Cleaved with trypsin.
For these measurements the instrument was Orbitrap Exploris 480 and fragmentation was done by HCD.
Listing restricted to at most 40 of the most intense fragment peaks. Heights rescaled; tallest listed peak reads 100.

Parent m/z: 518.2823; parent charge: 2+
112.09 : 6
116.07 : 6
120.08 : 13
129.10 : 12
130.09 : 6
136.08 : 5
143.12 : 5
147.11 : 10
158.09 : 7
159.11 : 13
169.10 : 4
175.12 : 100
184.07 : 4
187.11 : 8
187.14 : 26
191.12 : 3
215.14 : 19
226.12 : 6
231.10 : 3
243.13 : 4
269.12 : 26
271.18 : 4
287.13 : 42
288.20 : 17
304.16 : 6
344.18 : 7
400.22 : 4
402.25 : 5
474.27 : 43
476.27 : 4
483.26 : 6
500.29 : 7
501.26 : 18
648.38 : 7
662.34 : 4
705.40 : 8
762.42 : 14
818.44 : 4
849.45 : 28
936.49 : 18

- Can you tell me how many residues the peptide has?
  It has 10 residues.

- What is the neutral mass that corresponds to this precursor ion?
  Using (m/z − 1.00728) × 2, the mass is 1034.550 Da.

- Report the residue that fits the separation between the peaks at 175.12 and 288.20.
  With a residue mass of 113.08, leucine or isoleucine (L/I) matches the gap of 113.08.

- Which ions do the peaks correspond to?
  112.09: imm(R-NH3), 120.08: imm(F), 158.09: y1-NH3+, 159.11: a2+, 169.10: b2-H2O+, 175.12: y1+, 187.11: b2+, 271.18: y2-NH3+, 288.20: y2+, 402.25: y3+, 474.27: FVNL internal, 648.38: y5+, 705.40: y6+, 762.42: y7+, 849.45: y8+, 936.49: y9+

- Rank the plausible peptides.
  VSSGGFVNLR 99%

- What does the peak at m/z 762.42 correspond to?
  Peak m/z 762.42 -> y7+: the last 7 residues (GGFVNLR), charge 1+.

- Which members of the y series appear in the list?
  y1, y2, y3, y5, y6, y7, y8 and y9.

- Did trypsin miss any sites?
  None.